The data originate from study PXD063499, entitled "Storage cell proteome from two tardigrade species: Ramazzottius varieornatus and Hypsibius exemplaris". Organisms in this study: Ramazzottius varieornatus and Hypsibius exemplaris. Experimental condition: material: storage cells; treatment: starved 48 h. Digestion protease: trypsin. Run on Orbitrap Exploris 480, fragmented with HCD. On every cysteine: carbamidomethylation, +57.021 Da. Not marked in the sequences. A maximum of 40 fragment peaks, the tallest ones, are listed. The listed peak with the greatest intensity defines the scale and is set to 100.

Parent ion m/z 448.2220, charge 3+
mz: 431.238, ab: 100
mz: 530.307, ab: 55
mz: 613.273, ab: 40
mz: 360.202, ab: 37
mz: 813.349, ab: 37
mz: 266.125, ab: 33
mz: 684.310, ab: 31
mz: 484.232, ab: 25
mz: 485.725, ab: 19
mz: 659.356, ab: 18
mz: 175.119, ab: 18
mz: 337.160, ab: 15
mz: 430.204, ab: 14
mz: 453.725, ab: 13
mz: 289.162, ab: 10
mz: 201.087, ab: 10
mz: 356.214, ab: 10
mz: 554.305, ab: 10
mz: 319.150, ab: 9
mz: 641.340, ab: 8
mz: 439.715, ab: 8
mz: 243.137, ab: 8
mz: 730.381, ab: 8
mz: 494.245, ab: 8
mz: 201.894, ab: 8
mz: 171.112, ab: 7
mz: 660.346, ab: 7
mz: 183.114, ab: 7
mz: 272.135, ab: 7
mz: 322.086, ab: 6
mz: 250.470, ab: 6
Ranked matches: {"HQAFEAEVAANR": 0.99}
Monoisotopic mass: 1341.6426 Da
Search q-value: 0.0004
Source protein: Spectrin beta chain (BV898_08135, A0A1W0WRL2)
Position in protein: 1319-1330
Species: Hypsibius exemplaris
Neutral mass: 1341.644 Da
Residues the ladder does not order: H1-Q2
Matched peaks:
mz: 431.238, ab: 100, label: y4
mz: 530.307, ab: 55, label: y5
mz: 613.273, ab: 40, label: b5
mz: 360.202, ab: 37, label: y3
mz: 813.349, ab: 37, label: b7
mz: 266.125, ab: 33, label: b2
mz: 684.310, ab: 31, label: b6
mz: 484.232, ab: 25, label: b4
mz: 485.725, ab: 19, label: ?
mz: 659.356, ab: 18, label: y6
mz: 175.119, ab: 18, label: y1
mz: 337.160, ab: 15, label: b3
mz: 430.204, ab: 14, label: ?
mz: 453.725, ab: 13, label: ?
mz: 289.162, ab: 10, label: y2
mz: 201.087, ab: 10, label: internal EA
mz: 356.214, ab: 10, label: ?
mz: 554.305, ab: 10, label: ?
mz: 319.150, ab: 9, label: b3-H2O
mz: 641.340, ab: 8, label: y6-H2O
mz: 439.715, ab: 8, label: ?
mz: 243.137, ab: 8, label: ?
mz: 730.381, ab: 8, label: y7
mz: 494.245, ab: 8, label: ?
mz: 201.894, ab: 8, label: ?
mz: 171.112, ab: 7, label: internal VA
mz: 660.346, ab: 7, label: ?
mz: 183.114, ab: 7, label: ?
mz: 272.135, ab: 7, label: y2-NH3
mz: 322.086, ab: 6, label: ?
mz: 250.470, ab: 6, label: ?